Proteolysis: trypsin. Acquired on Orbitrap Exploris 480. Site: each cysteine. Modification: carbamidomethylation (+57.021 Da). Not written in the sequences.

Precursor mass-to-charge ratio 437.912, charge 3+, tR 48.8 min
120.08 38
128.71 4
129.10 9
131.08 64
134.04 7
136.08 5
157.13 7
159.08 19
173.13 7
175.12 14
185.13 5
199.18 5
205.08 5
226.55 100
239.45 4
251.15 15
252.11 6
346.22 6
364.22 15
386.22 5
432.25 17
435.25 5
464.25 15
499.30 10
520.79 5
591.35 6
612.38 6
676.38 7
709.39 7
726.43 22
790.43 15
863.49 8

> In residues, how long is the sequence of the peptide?
Length: 11 residues.

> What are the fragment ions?
175.12 is y1 +R | 435.25 is y3 +IM(ox) | 676.38 is y5 +IQ | 790.43 is y6 +N | 464.25 is y7²⁺ +H | 520.79 is y8²⁺ +L | 159.08 is b2 +SA | 499.30 is y4-CH4SO | 612.38 is y5-CH4SO | 726.43 is y6-CH4SO | 863.49 is y7-CH4SO | 432.25 is y7-CH4SO²⁺ | 131.08 is a2

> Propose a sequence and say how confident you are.
SALLHNIQIM(ox)R (high)